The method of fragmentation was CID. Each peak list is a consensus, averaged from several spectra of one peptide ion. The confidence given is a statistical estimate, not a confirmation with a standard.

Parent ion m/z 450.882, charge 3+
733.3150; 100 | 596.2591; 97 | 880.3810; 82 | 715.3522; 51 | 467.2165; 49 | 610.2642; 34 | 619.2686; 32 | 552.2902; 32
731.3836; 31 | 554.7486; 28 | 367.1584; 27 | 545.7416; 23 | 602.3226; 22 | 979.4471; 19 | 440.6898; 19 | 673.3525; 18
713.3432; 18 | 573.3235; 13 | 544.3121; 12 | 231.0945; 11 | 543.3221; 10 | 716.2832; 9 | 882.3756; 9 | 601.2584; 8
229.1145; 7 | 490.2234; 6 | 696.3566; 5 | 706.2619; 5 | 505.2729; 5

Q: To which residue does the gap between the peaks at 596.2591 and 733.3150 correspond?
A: A gap of 137.0559 fits histidine (H), residue mass 137.0589.

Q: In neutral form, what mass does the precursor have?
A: It comes to 1349.624 Da, via (m/z − 1.00728) × 3.

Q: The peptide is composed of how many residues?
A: Number of residues: 10.

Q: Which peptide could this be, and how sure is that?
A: LEEVFHEYER (confidence 99%)

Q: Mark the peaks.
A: 733.3150 y5 | 596.2591 y4 | 880.3810 y6 | 467.2165 y3 | 610.2642 y9-H2O^2 | 619.2686 y9^2 | 554.7486 y8^2 | 367.1584 y5^2 | 545.7416 y8-H2O^2 | 979.4471 y7 | 440.6898 y6^2 | 716.2832 y5-NH3 | 229.1145 internal EV | 490.2234 y7^2

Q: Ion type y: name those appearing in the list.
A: y3, y4, y5, y6, y7, y8 and y9.

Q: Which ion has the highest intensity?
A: The peak at m/z 733.3150 is the ion y5, which here means the last 5 residues (HEYER), charge 1+.

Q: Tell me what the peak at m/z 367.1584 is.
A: m/z: 367.1584 | Ion: y5^2 | Description: the last 5 residues (HEYER), charge 2+